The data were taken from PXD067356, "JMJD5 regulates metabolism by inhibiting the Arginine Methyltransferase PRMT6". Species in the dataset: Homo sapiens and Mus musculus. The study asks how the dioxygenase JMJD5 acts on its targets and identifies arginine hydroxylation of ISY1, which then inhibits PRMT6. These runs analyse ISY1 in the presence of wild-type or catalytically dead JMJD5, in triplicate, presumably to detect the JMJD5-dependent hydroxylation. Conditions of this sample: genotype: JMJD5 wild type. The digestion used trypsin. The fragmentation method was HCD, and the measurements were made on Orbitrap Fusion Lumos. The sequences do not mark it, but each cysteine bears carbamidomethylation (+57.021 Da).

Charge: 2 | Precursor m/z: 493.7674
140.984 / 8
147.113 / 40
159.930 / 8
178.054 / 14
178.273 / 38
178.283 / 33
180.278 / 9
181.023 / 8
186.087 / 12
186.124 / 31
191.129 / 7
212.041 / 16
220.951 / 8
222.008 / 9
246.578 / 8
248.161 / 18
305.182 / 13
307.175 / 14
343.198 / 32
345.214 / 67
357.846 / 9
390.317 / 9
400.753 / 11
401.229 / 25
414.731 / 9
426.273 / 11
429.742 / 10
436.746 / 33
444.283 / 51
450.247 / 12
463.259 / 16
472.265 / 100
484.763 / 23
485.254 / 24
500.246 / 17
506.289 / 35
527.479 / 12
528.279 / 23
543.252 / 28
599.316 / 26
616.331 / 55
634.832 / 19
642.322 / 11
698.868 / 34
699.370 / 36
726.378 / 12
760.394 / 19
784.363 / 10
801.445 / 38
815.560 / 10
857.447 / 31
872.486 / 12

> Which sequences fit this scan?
{"[Carbamyl]-AAGKGDVPTK": "90%"}

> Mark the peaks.
ion	m/z
y1	147.11
b2	186.09
y2	248.16
y3	345.21
y8(2+)	401.23
y4-H2O	426.27
y9(2+)	436.75
y4	444.28
precursor-H2O(2+)	484.76
precursor-NH3(2+)	485.25
b6	543.25
y6	616.33
b7	642.32
y8	801.45
y9	872.49

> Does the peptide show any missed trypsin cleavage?
1, after K4.

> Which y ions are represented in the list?
y1, y2, y3, y4, y6, y8 and y9.

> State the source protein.
Large ribosomal subunit protein eL8 (RPL7A, P62424, Homo sapiens), residues 122 to 131 (other genes whose proteins hold it: 2).